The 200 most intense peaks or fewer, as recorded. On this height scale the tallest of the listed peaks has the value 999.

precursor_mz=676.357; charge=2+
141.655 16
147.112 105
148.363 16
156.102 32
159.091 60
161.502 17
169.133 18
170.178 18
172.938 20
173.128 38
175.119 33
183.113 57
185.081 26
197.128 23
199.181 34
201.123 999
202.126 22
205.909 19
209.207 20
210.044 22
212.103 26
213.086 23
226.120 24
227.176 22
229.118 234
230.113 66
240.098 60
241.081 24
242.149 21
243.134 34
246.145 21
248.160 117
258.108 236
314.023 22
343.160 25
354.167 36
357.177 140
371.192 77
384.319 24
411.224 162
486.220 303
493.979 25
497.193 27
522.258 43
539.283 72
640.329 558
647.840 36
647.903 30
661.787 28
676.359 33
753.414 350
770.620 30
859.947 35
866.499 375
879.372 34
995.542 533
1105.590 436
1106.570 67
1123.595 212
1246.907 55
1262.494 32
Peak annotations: {"147.112": "y1", "248.160": "y2", "411.224": "y3", "539.283": "y4", "640.329": "y5", "753.414": "y6", "866.499": "y7", "995.542": "y8", "1123.595": "y9", "229.118": "b2", "357.177": "b3", "486.220": "b4", "522.258": "y4-NH3", "1105.590": "y9-H2O", "1106.570": "y9-NH3", "201.123": "a2", "676.359": "prec++", "199.181": "internal LL-CO", "212.103": "internal TQ-H2O", "227.176": "internal LL", "230.113": "internal TQ", "240.098": "internal QE-H2O", "242.149": "internal IQ", "243.134": "internal EL", "258.108": "internal QE", "371.192": "internal IQE", "202.126": "a2 M+1"}
Leading candidate: DIQELLTQYTK, 99%
Modifications: none
Elemental formula: C60H98N14O21
Calculated monoisotopic mass: 1350.7031 Da
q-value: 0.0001

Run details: Species: Mus musculus. Desthiobiotinylated in vitro transcribed RNA probes on streptavidin beads incubated with differentiated CAD or N2a cell lysate; eluates TCA-precipitated, microwave-assisted trypsin digestion; nanoAcquity UPLC with Q Exactive, HCD; MaxQuant label-free. Sample conditions: material: RNA pull-down eluate from differentiated neuronal cell lysate; extract: desthiobiotinylated RNA affinity purification. Digestion enzyme: trypsin. The measurements were made on Q Exactive HF. Fragment peaks have been charge-reduced to 1+ wherever their charge could be determined.